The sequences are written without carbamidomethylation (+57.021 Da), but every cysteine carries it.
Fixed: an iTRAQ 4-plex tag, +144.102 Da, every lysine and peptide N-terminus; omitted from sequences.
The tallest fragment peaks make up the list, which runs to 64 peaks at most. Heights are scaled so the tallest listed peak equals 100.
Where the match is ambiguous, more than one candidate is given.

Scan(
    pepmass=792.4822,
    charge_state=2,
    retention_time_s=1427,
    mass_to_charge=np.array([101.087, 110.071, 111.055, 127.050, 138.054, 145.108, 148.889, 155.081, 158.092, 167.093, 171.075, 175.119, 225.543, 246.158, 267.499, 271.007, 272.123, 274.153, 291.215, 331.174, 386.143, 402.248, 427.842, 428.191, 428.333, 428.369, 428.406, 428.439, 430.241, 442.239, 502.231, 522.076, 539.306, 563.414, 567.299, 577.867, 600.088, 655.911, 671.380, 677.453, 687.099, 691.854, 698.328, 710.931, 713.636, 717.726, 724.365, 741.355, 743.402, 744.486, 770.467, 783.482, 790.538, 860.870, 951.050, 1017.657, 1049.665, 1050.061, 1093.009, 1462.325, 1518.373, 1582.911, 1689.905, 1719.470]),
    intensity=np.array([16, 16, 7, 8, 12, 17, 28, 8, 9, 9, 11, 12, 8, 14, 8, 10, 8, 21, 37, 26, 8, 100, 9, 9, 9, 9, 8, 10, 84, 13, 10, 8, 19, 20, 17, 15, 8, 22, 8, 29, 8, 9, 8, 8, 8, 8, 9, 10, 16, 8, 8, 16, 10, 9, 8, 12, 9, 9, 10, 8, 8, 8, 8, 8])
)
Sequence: EGVHGGLINKK (prob. 99%)
Modifications: only the fixed ones; Formula: C62[13C]9H122N19[15N]3O18; Mass error: -1.4 ppm; Source protein: Profilin-1 (PFN1, P07737); Neutral mass: 1582.950 Da
Labelled peaks:
* 402.248 = a3+
* 430.241 = b3+
* 291.215 = y1+
* 677.453 = y3+
* 331.174 = b2+
* 655.911 = y10++
* 274.153 = b1+
* 563.414 = y2+
* 539.306 = a4+
* 567.299 = b4+
* 145.108 = intact tag
* 110.071 = immonium H
* 783.482 = parent-H2O++
* 577.867 = y8++
* 246.158 = a1+
* 1017.657 = y7+
* 790.538 = y4+

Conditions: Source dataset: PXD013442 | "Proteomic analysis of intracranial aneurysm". The biological source of the sample is Homo sapiens. Recorded for this sample: material: brain vessel tissue; groups in itraq mix: control and three intracranial aneurysm subgroups (pooled). The protease used was trypsin. How were the spectra acquired? On LTQ Orbitrap, using HCD.